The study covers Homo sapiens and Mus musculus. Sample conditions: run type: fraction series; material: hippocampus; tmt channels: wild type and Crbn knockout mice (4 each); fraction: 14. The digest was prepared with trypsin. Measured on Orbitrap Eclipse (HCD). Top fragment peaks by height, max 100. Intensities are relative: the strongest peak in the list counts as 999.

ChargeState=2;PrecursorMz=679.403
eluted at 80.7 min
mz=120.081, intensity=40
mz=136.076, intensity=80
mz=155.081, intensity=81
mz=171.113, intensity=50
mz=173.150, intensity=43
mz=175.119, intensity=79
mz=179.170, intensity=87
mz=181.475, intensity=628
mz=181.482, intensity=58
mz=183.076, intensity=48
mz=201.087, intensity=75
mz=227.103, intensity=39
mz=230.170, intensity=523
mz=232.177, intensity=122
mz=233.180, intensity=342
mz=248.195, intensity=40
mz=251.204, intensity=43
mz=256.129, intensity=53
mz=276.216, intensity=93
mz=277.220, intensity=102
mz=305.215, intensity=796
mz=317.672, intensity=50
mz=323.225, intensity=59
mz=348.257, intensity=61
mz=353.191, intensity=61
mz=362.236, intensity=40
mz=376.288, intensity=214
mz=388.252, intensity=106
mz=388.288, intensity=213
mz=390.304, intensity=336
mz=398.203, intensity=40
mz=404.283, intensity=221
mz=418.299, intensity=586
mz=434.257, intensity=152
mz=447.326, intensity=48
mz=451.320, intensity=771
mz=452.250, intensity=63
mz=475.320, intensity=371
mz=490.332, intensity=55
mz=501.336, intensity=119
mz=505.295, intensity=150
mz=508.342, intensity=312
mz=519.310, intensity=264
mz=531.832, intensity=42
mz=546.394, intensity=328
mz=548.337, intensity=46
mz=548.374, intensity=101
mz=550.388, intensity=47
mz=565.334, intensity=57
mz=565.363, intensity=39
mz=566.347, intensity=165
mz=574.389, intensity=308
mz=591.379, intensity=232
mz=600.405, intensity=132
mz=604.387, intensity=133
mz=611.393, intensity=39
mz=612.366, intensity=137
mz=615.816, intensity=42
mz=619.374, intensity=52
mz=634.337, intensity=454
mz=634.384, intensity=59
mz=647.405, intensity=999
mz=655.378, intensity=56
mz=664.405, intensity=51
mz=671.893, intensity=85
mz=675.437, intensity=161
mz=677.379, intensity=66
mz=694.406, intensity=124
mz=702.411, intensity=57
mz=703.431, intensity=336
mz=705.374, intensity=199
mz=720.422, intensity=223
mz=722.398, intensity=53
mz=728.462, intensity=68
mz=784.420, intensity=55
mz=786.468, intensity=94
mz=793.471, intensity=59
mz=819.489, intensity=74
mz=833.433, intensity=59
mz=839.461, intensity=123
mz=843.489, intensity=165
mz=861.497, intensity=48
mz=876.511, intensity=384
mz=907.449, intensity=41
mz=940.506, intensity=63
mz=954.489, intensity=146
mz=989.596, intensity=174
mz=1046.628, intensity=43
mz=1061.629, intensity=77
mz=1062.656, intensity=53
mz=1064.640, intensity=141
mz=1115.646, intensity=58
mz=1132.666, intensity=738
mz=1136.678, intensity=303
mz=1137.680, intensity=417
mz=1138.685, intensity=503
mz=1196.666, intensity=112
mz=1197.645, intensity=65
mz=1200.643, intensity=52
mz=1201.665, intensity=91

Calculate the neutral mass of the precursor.
That works out to 1356.791 Da: (m/z − 1.00728) × 2.

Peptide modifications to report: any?
Yes. Modification list: a TMTpro tag on the N-terminus, oxidation on M5 and a TMTpro tag on K7.

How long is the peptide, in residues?
Peptide length = 7 residues.

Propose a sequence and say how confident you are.
[+304.2071]-LGVEM[+15.9949]GK[+304.2071]
P(correct): 99%
Close rivals: nothing close

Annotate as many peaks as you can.
305.22: cleaved tag | 390.30: a1 | 418.30: b1 | 447.33: a2 | 451.32: y1 | 475.32: b2 | 490.33: y2-H2O | 508.34: y2 | 546.39: a3 | 574.39: b3 | 591.38: y3-CH4SO | 647.41: precursor-CH4SO 2+ | 655.38: y3 | 675.44: a4 | 703.43: b4 | 720.42: y4-CH4SO | 784.42: y4 | 786.47: b5-CH4SO | 819.49: y5-CH4SO | 843.49: b6-CH4SO | 876.51: y6-CH4SO | 940.51: y6

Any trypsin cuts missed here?
None.